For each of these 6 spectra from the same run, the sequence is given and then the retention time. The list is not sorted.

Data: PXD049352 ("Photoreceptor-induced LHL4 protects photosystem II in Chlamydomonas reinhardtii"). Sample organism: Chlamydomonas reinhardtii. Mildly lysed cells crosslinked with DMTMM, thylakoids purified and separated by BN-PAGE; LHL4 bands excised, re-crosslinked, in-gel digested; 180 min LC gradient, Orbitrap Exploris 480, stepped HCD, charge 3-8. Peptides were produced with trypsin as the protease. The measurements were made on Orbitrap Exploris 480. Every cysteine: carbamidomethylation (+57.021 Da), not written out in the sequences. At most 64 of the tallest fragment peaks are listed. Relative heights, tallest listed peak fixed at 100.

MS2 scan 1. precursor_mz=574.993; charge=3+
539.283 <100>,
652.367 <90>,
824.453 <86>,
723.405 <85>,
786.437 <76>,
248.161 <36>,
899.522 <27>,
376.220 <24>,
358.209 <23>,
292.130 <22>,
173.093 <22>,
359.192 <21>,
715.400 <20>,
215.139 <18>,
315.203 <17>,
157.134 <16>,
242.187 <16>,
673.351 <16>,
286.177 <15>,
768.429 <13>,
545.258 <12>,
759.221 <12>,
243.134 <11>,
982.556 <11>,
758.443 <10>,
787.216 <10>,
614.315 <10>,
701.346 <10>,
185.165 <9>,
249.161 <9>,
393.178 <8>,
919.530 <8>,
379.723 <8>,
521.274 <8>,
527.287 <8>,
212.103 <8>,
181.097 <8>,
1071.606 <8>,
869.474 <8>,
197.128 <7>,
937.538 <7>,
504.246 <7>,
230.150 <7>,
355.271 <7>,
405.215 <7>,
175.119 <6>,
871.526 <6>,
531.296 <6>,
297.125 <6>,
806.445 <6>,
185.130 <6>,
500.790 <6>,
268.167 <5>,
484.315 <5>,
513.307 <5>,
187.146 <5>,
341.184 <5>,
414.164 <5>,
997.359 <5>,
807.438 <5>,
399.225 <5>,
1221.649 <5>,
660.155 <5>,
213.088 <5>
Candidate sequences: {"LKLESSGALTALYQTK": "firm, 99%"}
What each peak is:
539.283 <100> <y4>,
652.367 <90> <y5>,
824.453 <86> <y7>,
723.405 <85> <y6>,
786.437 <76> <b8>,
248.161 <36> <y2>,
899.522 <27> <b9>,
376.220 <24> <y3>,
358.209 <23> <y3-H2O>,
292.130 <22> <int. YQ>,
173.093 <22> <int. TA>,
359.192 <21> <y3-NH3>,
715.400 <20> <b7>,
215.139 <18> <int. LT>,
315.203 <17> <?>,
157.134 <16> <int. AL-CO>,
242.187 <16> <b2>,
673.351 <16> <?>,
286.177 <15> <b5 2+>,
768.429 <13> <b8-H2O>,
545.258 <12> <?>,
759.221 <12> <?>,
243.134 <11> <int. LE>,
982.556 <11> <b10-H2O>,
758.443 <10> <a8>,
787.216 <10> <?>,
614.315 <10> <?>,
701.346 <10> <?>,
185.165 <9> <?>,
249.161 <9> <?>,
393.178 <8> <int. YQT>,
919.530 <8> <y8-H2O>,
379.723 <8> <?>,
521.274 <8> <y4-H2O>,
527.287 <8> <?>,
212.103 <8> <?>,
181.097 <8> <?>,
1071.606 <8> <b11>,
869.474 <8> <?>,
197.128 <7> <int. LT-H2O>,
937.538 <7> <y8>,
504.246 <7> <?>,
230.150 <7> <y2-H2O>,
355.271 <7> <b3>,
405.215 <7> <int. LYQ>,
175.119 <6> <?>,
871.526 <6> <a9>,
531.296 <6> <?>,
297.125 <6> <?>,
806.445 <6> <y7-H2O>,
185.130 <6> <int. AL>,
500.790 <6> <b10 2+>,
268.167 <5> <?>,
484.315 <5> <b4>,
513.307 <5> <?>,
187.146 <5> <int. LT-CO>,
341.184 <5> <?>,
414.164 <5> <?>,
997.359 <5> <?>,
807.438 <5> <?>,
399.225 <5> <?>,
1221.649 <5> <y12-H2O>,
660.155 <5> <?>,
213.088 <5> <?>
RT: 72.2 min

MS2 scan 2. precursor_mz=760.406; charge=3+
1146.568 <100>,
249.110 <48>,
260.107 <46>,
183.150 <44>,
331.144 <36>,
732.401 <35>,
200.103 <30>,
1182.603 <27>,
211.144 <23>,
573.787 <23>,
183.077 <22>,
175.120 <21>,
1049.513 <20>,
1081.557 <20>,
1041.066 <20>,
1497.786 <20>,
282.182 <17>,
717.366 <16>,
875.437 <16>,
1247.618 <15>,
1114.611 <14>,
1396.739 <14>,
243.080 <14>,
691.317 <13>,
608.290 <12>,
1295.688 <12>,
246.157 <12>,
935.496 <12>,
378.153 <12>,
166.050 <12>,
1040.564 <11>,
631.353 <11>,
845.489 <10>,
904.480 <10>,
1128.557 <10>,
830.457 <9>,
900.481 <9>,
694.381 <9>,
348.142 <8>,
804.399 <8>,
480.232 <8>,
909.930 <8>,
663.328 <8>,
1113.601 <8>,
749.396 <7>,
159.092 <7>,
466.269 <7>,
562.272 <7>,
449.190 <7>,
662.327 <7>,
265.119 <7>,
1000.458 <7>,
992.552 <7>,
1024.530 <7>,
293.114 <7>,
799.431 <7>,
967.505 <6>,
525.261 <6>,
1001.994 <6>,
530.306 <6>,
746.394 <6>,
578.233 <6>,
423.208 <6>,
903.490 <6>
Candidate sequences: {"AQPLATTVTTLTGGHLGWVEAR": "good, 90%"}
What each peak is:
1146.568 <100> <?>,
249.110 <48> <?>,
260.107 <46> <?>,
183.150 <44> <?>,
331.144 <36> <?>,
732.401 <35> <?>,
200.103 <30> <b2>,
1182.603 <27> <y11>,
211.144 <23> <?>,
573.787 <23> <?>,
183.077 <22> <b2-NH3>,
175.120 <21> <y1>,
1049.513 <20> <?>,
1081.557 <20> <y10>,
1041.066 <20> <y20 2+ isotope>,
1497.786 <20> <y14>,
282.182 <17> <int. PLA>,
717.366 <16> <y6>,
875.437 <16> <?>,
1247.618 <15> <?>,
1114.611 <14> <?>,
1396.739 <14> <y13>,
243.080 <14> <?>,
691.317 <13> <?>,
608.290 <12> <?>,
1295.688 <12> <y12>,
246.157 <12> <y2>,
935.496 <12> <y18 2+>,
378.153 <12> <?>,
166.050 <12> <?>,
1040.564 <11> <y20 2+>,
631.353 <11> <?>,
845.489 <10> <?>,
904.480 <10> <?>,
1128.557 <10> <?>,
830.457 <9> <y7>,
900.481 <9> <?>,
694.381 <9> <?>,
348.142 <8> <?>,
804.399 <8> <?>,
480.232 <8> <?>,
909.930 <8> <?>,
663.328 <8> <?>,
1113.601 <8> <?>,
749.396 <7> <y14 2+>,
159.092 <7> <W immonium>,
466.269 <7> <?>,
562.272 <7> <?>,
449.190 <7> <?>,
662.327 <7> <?>,
265.119 <7> <?>,
1000.458 <7> <?>,
992.552 <7> <?>,
1024.530 <7> <y9>,
293.114 <7> <?>,
799.431 <7> <?>,
967.505 <6> <y8>,
525.261 <6> <?>,
1001.994 <6> <?>,
530.306 <6> <?>,
746.394 <6> <?>,
578.233 <6> <?>,
423.208 <6> <?>,
903.490 <6> <b18 2+>
RT: 91.3 min

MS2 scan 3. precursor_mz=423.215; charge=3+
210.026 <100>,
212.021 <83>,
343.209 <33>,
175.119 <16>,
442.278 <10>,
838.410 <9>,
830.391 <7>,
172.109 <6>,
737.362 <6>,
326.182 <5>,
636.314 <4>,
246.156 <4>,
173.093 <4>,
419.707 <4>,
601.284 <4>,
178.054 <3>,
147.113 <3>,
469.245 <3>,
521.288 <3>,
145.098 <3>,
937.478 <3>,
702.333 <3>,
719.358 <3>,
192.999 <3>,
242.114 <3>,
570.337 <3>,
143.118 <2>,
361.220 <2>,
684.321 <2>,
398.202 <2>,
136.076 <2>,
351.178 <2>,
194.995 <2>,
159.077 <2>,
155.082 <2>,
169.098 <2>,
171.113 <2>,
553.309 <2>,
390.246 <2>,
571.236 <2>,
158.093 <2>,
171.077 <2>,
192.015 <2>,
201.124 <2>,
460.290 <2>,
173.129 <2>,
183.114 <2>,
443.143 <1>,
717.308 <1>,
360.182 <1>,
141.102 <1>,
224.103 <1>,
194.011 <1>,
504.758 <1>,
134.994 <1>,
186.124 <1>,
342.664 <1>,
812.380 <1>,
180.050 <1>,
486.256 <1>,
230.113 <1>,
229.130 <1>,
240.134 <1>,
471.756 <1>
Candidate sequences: {"ASTAVTTDMSKR": "firm, 99%"}
What each peak is:
210.026 <100> <?>,
212.021 <83> <?>,
343.209 <33> <?>,
175.119 <16> <y1>,
442.278 <10> <?>,
838.410 <9> <y7>,
830.391 <7> <?>,
172.109 <6> <?>,
737.362 <6> <y6>,
326.182 <5> <?>,
636.314 <4> <y5>,
246.156 <4> <?>,
173.093 <4> <?>,
419.707 <4> <y7 2+>,
601.284 <4> <?>,
178.054 <3> <?>,
147.113 <3> <?>,
469.245 <3> <y8 2+>,
521.288 <3> <y4>,
145.098 <3> <?>,
937.478 <3> <y8>,
702.333 <3> <?>,
719.358 <3> <y6-H2O>,
192.999 <3> <?>,
242.114 <3> <b3-H2O>,
570.337 <3> <?>,
143.118 <2> <?>,
361.220 <2> <?>,
684.321 <2> <?>,
398.202 <2> <?>,
136.076 <2> <?>,
351.178 <2> <?>,
194.995 <2> <?>,
159.077 <2> <b2>,
155.082 <2> <?>,
169.098 <2> <?>,
171.113 <2> <?>,
553.309 <2> <?>,
390.246 <2> <y3>,
571.236 <2> <?>,
158.093 <2> <y1-NH3>,
171.077 <2> <?>,
192.015 <2> <?>,
201.124 <2> <?>,
460.290 <2> <?>,
173.129 <2> <?>,
183.114 <2> <?>,
443.143 <1> <?>,
717.308 <1> <?>,
360.182 <1> <y6-H2O 2+>,
141.102 <1> <?>,
224.103 <1> <?>,
194.011 <1> <?>,
504.758 <1> <y9 2+>,
134.994 <1> <?>,
186.124 <1> <?>,
342.664 <1> <?>,
812.380 <1> <?>,
180.050 <1> <?>,
486.256 <1> <?>,
230.113 <1> <?>,
229.130 <1> <?>,
240.134 <1> <?>,
471.756 <1> <?>
RT: 22.0 min

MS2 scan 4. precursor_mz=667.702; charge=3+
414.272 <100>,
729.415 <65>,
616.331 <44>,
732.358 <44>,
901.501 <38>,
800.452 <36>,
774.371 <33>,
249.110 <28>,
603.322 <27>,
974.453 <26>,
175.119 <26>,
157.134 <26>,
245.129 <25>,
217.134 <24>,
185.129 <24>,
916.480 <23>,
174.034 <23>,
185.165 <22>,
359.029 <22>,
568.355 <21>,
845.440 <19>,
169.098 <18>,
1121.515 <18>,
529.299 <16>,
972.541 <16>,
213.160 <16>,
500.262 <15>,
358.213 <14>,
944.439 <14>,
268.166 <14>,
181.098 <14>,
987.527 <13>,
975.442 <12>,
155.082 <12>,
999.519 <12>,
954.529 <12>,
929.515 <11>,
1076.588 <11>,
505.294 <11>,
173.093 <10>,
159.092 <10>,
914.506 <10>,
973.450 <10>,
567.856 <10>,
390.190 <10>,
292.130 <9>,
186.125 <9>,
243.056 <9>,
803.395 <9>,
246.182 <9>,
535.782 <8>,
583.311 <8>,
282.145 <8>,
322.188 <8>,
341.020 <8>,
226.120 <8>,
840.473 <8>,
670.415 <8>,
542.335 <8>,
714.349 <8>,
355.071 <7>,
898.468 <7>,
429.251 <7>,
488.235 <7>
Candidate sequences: {"IAPFLSSAELATALSDPAVK": "firm, 99%"}
What each peak is:
414.272 <100> <y4>,
729.415 <65> <y7>,
616.331 <44> <y6>,
732.358 <44> <?>,
901.501 <38> <y9>,
800.452 <36> <y8>,
774.371 <33> <?>,
249.110 <28> <?>,
603.322 <27> <?>,
974.453 <26> <?>,
175.119 <26> <?>,
157.134 <26> <a2>,
245.129 <25> <?>,
217.134 <24> <?>,
185.129 <24> <b2>,
916.480 <23> <b9>,
174.034 <23> <?>,
185.165 <22> <?>,
359.029 <22> <?>,
568.355 <21> <?>,
845.440 <19> <?>,
169.098 <18> <?>,
1121.515 <18> <?>,
529.299 <16> <y5>,
972.541 <16> <y10>,
213.160 <16> <?>,
500.262 <15> <?>,
358.213 <14> <int. PFL>,
944.439 <14> <?>,
268.166 <14> <int. PAV>,
181.098 <14> <?>,
987.527 <13> <?>,
975.442 <12> <?>,
155.082 <12> <?>,
999.519 <12> <?>,
954.529 <12> <y10-H2O>,
929.515 <11> <?>,
1076.588 <11> <?>,
505.294 <11> <?>,
173.093 <10> <?>,
159.092 <10> <?>,
914.506 <10> <?>,
973.450 <10> <?>,
567.856 <10> <?>,
390.190 <10> <?>,
292.130 <9> <?>,
186.125 <9> <?>,
243.056 <9> <?>,
803.395 <9> <?>,
246.182 <9> <y2>,
535.782 <8> <?>,
583.311 <8> <?>,
282.145 <8> <?>,
322.188 <8> <?>,
341.020 <8> <?>,
226.120 <8> <?>,
840.473 <8> <?>,
670.415 <8> <?>,
542.335 <8> <b5>,
714.349 <8> <?>,
355.071 <7> <?>,
898.468 <7> <b9-H2O>,
429.251 <7> <b4>,
488.235 <7> <?>
RT: 99.1 min

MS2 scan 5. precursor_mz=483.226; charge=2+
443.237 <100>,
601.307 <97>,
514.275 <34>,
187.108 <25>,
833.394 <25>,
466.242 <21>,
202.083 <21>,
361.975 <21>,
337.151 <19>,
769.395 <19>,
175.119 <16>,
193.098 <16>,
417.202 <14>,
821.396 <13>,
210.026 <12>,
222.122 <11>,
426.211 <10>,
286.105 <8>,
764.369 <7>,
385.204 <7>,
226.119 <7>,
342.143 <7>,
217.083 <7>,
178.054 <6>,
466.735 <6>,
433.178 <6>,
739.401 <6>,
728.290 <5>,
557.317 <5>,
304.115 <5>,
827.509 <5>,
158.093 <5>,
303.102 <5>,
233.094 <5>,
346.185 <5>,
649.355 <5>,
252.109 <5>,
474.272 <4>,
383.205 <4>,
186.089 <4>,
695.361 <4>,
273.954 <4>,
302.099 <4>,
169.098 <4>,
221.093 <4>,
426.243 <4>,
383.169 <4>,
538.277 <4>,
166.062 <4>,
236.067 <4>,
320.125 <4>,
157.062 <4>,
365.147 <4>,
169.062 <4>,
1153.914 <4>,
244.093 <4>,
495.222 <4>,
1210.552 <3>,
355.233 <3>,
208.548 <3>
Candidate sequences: {"SGGYSAPGGGR": "firm, 99%"}
What each peak is:
443.237 <100> <y5>,
601.307 <97> <y7>,
514.275 <34> <y6>,
187.108 <25> <?>,
833.394 <25> <?>,
466.242 <21> <?>,
202.083 <21> <b3>,
361.975 <21> <?>,
337.151 <19> <a4>,
769.395 <19> <?>,
175.119 <16> <y1>,
193.098 <16> <int. GY-CO>,
417.202 <14> <?>,
821.396 <13> <y9>,
210.026 <12> <?>,
222.122 <11> <y5 2+>,
426.211 <10> <y5-NH3>,
286.105 <8> <?>,
764.369 <7> <y8>,
385.204 <7> <?>,
226.119 <7> <int. APG>,
342.143 <7> <?>,
217.083 <7> <?>,
178.054 <6> <?>,
466.735 <6> <?>,
433.178 <6> <?>,
739.401 <6> <?>,
728.290 <5> <?>,
557.317 <5> <?>,
304.115 <5> <?>,
827.509 <5> <?>,
158.093 <5> <y1-NH3>,
303.102 <5> <?>,
233.094 <5> <?>,
346.185 <5> <y4>,
649.355 <5> <?>,
252.109 <5> <?>,
474.272 <4> <?>,
383.205 <4> <?>,
186.089 <4> <?>,
695.361 <4> <?>,
273.954 <4> <?>,
302.099 <4> <?>,
169.098 <4> <int. AP>,
221.093 <4> <int. GY>,
426.243 <4> <?>,
383.169 <4> <?>,
538.277 <4> <?>,
166.062 <4> <?>,
236.067 <4> <?>,
320.125 <4> <?>,
157.062 <4> <?>,
365.147 <4> <b4>,
169.062 <4> <?>,
1153.914 <4> <?>,
244.093 <4> <?>,
495.222 <4> <?>,
1210.552 <3> <?>,
355.233 <3> <?>,
208.548 <3> <?>
RT: 16.9 min

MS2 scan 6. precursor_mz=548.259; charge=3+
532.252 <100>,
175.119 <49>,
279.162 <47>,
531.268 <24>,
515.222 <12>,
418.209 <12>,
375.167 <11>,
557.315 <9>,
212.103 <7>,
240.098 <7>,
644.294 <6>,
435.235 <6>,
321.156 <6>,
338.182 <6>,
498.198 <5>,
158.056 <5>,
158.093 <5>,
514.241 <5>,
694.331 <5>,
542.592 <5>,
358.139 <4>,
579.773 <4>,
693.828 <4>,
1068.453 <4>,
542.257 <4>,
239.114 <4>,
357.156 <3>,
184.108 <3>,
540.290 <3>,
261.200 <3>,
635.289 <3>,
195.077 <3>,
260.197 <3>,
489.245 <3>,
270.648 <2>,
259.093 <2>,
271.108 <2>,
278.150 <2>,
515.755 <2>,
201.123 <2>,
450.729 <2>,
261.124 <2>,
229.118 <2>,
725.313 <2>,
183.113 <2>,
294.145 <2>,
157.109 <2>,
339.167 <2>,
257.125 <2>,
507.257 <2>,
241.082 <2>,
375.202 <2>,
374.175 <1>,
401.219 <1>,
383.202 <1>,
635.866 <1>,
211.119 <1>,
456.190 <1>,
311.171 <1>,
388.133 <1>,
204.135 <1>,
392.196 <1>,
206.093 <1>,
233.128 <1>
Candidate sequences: {"QQVEEEVEDPRER": "firm, 99%"}
What each peak is:
532.252 <100> <?>,
175.119 <49> <y1>,
279.162 <47> <y4 2+>,
531.268 <24> <?>,
515.222 <12> <?>,
418.209 <12> <?>,
375.167 <11> <?>,
557.315 <9> <y4>,
212.103 <7> <?>,
240.098 <7> <b2-NH3>,
644.294 <6> <y10 2+>,
435.235 <6> <?>,
321.156 <6> <?>,
338.182 <6> <b3-H2O>,
498.198 <5> <?>,
158.056 <5> <?>,
158.093 <5> <y1-NH3>,
514.241 <5> <?>,
694.331 <5> <y11 2+ isotope>,
542.592 <5> <prec-H2O 3+ isotope>,
358.139 <4> <?>,
579.773 <4> <y9 2+>,
693.828 <4> <y11 2+>,
1068.453 <4> <b9-H2O>,
542.257 <4> <prec-H2O 3+>,
239.114 <4> <b2-H2O>,
357.156 <3> <?>,
184.108 <3> <?>,
540.290 <3> <y4-NH3>,
261.200 <3> <?>,
635.289 <3> <y10-H2O 2+>,
195.077 <3> <?>,
260.197 <3> <?>,
489.245 <3> <?>,
270.648 <2> <y4-NH3 2+>,
259.093 <2> <?>,
271.108 <2> <?>,
278.150 <2> <?>,
515.755 <2> <?>,
201.123 <2> <?>,
450.729 <2> <y7 2+>,
261.124 <2> <?>,
229.118 <2> <?>,
725.313 <2> <b6-H2O>,
183.113 <2> <?>,
294.145 <2> <?>,
157.109 <2> <y1-H2O>,
339.167 <2> <b3-NH3>,
257.125 <2> <b2>,
507.257 <2> <?>,
241.082 <2> <?>,
375.202 <2> <?>,
374.175 <1> <?>,
401.219 <1> <?>,
383.202 <1> <int. PRE>,
635.866 <1> <?>,
211.119 <1> <?>,
456.190 <1> <?>,
311.171 <1> <?>,
388.133 <1> <int. EEE>,
204.135 <1> <?>,
392.196 <1> <y6-H2O 2+>,
206.093 <1> <?>,
233.128 <1> <?>
RT: 29.5 min